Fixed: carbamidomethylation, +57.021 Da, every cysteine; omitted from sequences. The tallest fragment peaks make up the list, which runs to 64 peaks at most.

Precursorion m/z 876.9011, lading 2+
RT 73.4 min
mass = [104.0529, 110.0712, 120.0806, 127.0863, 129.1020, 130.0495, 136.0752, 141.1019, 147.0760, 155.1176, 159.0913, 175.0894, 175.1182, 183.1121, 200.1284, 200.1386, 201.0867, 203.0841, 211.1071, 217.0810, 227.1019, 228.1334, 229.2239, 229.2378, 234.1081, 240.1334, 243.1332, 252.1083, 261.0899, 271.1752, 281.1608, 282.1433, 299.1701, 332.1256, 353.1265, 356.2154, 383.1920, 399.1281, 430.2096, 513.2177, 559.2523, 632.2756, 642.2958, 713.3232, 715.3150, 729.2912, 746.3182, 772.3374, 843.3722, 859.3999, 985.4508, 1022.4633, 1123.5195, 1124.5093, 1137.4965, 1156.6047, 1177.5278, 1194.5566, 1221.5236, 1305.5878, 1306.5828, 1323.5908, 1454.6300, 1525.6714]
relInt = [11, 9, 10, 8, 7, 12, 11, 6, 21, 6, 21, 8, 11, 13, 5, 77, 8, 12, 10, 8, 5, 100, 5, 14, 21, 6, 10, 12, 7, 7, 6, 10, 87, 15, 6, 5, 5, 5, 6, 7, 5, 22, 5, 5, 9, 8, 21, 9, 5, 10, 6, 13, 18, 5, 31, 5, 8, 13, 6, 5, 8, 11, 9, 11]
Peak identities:
228.1334 → b2
299.1701 → b3
200.1386 → a2
632.2756 → y5
147.0760 → y1
234.1081 → y2
746.3182 → y6
1123.5195 → y9
332.1256 → int. AME
1022.4633 → y8
1194.5566 → y10
130.0495 → y1-NH3
203.0841 → int. AM
252.1083 → int. NH
1323.5908 → y11
104.0529 → immonium M
1525.6714 → y13
136.0752 → immonium Y
859.3999 → y7
120.0806 → immonium F
282.1433 → b3-NH3
211.1071 → b2-NH3
1454.6300 → y12
110.0712 → immonium H
217.0810 → y2-NH3
729.2912 → y6-NH3
1177.5278 → y10-NH3
175.0894 → int. AM-CO
201.0867 → int. EA
271.1752 → a3
513.2177 → int. NHNF
261.0899 → int. ME
430.2096 → b4
281.1608 → b3-H2O
559.2523 → b5
713.3232 → b7-H2O
1305.5878 → y11-H2O
Shortlist:
  NLAMEATYINHNFSQ	99%
Modifications: none; Chemical formula: C76H113N21O25S; Cleavages seen: 11 of 14; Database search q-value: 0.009; From protein: Eukaryotic translation initiation factor 3 subunit D (EIF3D, O15371)

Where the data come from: The material is from Homo sapiens. Conditions of this sample: strain: HEK293T; material: cells, streptavidin pull-down of biotinylated proteins; treatment: biotin; dose: 500 µM biotin; time: 3 h biotin labelling; medium: DMEM with 10% fetal bovine serum. Cleavage enzyme: trypsin. Instrument: LTQ Orbitrap Velos, HCD.